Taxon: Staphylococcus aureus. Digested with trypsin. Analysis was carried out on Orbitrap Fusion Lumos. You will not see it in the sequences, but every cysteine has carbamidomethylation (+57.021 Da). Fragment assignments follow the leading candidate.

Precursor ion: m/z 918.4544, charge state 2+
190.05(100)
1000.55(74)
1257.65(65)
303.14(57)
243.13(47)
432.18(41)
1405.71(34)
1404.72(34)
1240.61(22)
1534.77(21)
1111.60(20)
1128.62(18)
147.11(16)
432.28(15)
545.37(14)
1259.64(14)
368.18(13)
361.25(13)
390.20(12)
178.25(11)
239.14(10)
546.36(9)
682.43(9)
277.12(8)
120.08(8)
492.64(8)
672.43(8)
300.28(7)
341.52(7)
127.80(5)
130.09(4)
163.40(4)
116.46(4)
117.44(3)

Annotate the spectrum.
147.11	y1
361.25	y3
432.28	y4
545.37	y5
682.43	y6
1000.55	y9
1128.62	y10
1257.65	y11
1404.72	y12
190.05	b1
303.14	b2
432.18	b3
130.09	y1-NH3
1111.60	y10-NH3
1240.61	y11-NH3
239.14	b2-CH4SO
368.18	b3-CH4SO
243.13	int LE
277.12	int EF
390.20	int LEF
120.08	imm(F)

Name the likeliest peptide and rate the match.
[Acetyl]-M[Oxidation]LEFEQGFNHLATLK (confidence 0.99)

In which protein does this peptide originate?
Cell division protein FtsZ (ftsZ, P0A031), residues 1 to 15; the same sequence is also encoded elsewhere (other genes: 1).

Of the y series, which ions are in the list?
y1, y3, y4, y5, y6, y9, y10, y11 and y12.

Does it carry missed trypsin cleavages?
None present.

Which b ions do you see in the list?
b1, b2 and b3.